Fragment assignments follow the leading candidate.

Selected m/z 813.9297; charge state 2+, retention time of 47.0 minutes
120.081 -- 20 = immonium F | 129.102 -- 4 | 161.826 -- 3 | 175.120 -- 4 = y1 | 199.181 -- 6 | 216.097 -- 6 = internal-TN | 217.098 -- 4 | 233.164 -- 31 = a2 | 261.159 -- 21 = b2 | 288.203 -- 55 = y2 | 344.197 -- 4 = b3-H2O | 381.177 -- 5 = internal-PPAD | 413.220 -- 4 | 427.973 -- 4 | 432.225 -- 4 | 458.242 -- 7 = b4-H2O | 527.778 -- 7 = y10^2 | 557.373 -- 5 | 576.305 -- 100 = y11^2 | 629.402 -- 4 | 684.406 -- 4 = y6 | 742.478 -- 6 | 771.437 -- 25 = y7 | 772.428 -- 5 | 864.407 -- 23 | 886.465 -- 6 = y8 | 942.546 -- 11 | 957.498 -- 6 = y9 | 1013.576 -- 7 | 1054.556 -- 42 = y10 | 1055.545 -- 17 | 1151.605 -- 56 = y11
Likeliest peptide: FLTNPPADSPLADIR (99%)
Monoisotopic mass: 1625.8413 Da
Precursor mass error: +2.2 ppm
Explained intensity: 79%
Backbone bonds with an ion: 9 of 14
Organism: Amycolatopsis mediterranei
Residues whose order the peaks leave open: F1-L2, T3-N4, P10-D13

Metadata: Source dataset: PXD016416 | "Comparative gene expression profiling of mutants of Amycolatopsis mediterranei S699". The origin of the sample is Amycolatopsis mediterranei S699. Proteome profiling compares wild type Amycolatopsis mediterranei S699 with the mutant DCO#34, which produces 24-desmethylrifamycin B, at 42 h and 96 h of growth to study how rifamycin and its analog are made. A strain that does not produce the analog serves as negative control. Conditions of this sample: material: cells. Enzyme: trypsin. Measurements were performed with Q Exactive as the instrument.